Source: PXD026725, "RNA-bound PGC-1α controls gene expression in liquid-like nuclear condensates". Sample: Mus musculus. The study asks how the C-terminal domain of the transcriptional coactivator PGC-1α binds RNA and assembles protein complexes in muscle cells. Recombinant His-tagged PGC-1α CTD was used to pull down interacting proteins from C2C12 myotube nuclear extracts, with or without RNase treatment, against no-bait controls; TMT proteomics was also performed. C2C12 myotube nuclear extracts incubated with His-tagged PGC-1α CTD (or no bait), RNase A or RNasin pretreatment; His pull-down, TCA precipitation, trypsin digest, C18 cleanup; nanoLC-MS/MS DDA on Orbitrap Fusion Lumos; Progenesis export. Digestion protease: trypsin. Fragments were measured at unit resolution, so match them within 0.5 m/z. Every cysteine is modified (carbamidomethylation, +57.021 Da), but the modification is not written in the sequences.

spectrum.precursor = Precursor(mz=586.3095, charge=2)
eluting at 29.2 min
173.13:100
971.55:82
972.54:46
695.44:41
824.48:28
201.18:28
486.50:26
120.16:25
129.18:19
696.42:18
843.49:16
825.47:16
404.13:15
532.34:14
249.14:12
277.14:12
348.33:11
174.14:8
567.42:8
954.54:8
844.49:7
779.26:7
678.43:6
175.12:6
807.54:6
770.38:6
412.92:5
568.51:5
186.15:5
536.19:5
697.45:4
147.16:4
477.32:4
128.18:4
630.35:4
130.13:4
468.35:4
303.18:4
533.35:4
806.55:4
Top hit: TVFEYQTRK
Estimated probability: 0.99
PTMs: none | Elemental formula: C53H82N14O16 | Calculated monoisotopic mass: 1170.6033 Da | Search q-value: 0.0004 | Protein's organism: Mus musculus | Measured neutral mass: 1170.604 Da | Order not fixed by the main ion series: T1-V2, Q6-T7
Identified fragments:
- a2, 173.13
- y7, 971.55
- y7 isotope, 972.54
- y5, 695.44
- y6, 824.48
- b2, 201.18
- y7++, 486.50
- imm(F), 120.16
- y1-H2O, 129.18
- y5 isotope, 696.42
- y6 isotope, 825.47
- y4, 532.34
- b3, 348.33
- y7-NH3, 954.54
- y5-NH3, 678.43
- y6-NH3, 807.54
- y6++, 412.92
- y1, 147.16
- b4, 477.32
- y2, 303.18
- y4 isotope, 533.35
- y6-H2O, 806.55